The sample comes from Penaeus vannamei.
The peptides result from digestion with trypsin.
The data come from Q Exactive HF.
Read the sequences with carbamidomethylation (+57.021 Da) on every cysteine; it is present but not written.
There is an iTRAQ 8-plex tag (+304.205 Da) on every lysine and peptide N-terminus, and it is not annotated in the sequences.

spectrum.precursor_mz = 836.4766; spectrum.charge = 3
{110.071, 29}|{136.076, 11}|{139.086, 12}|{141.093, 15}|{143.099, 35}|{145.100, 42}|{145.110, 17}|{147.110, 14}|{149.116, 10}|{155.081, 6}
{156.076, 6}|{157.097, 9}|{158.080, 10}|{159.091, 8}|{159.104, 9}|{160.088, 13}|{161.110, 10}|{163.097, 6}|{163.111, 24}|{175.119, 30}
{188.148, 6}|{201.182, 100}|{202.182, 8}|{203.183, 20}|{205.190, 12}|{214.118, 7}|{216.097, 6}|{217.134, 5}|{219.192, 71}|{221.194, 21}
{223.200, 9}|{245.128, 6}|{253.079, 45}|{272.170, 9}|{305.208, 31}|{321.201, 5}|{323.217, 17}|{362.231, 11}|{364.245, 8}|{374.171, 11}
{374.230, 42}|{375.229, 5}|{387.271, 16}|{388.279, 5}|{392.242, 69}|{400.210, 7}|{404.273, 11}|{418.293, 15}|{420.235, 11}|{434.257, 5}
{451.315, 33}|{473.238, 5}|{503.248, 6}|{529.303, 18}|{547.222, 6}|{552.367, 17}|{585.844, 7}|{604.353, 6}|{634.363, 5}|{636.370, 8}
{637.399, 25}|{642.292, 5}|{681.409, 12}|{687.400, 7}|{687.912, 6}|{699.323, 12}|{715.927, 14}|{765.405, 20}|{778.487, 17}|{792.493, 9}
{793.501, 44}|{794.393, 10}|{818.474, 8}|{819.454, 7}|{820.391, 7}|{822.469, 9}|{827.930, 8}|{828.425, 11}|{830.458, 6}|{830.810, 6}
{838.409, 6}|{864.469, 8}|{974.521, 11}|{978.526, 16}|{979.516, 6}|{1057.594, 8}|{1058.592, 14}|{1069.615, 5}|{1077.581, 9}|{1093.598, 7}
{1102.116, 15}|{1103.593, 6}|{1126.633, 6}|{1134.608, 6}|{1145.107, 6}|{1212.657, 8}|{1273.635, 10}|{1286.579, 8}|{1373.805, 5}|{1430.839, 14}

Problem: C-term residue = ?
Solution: K, lysine.

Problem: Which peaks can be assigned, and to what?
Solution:
  451.315 y1
  552.367 y2
  681.409 y3
  1373.805 y6
  687.400 y6^2
  1430.839 y7
  715.927 y7^2
  822.469 y9^2
  1058.592 y13^2
  392.242 b1
  636.370 b3
  765.405 b4
  864.469 b5
  978.526 b6
  1077.581 b7
  1134.608 b8
  364.245 a1
  830.458 precursor-H2O^3
  830.810 precursor-NH3^3
  136.076 Y immonium

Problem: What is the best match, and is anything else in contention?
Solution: SPFEVNVGPYKETK
Assignment confidence: 0.99